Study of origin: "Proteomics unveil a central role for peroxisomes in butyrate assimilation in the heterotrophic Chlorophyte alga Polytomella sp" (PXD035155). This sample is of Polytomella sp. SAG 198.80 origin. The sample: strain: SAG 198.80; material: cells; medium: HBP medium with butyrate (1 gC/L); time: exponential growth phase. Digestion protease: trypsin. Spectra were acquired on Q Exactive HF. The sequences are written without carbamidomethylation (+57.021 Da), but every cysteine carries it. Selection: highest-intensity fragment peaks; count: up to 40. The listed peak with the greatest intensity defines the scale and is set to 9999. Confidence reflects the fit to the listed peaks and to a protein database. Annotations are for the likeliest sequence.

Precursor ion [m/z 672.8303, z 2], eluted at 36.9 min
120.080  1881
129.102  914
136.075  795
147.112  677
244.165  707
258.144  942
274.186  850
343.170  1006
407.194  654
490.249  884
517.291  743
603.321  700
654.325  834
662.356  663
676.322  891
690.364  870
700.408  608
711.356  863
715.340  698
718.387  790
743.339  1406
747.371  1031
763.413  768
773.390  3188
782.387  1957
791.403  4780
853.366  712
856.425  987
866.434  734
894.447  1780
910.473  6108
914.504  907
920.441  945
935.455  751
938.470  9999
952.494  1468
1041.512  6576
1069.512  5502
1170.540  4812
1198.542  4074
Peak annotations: y1 +K at 147.112; y3 +ME at 407.194; b3 +RAD at 343.170; b5 +FL at 603.321; b6 +S at 690.364; b7 +T at 791.403; b8 +F at 938.470; b9 +M at 1069.512; b10 +E at 1198.542; y1-H2O at 129.102; y2-H2O at 258.144; y10-H2O at 1170.540; b7-H2O at 773.390; a6 at 662.356; a8 at 910.473; a9 at 1041.512; imm F at 120.080
Match: RADFLSTFMEK
ID confidence: 99%
Chemical formula: C60H93N15O18S; Backbone bonds with an ion: 7 of 10; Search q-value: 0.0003; Protein: superoxide dismutase (PPAR00522_LOCUS19972, A0A7S0VK88)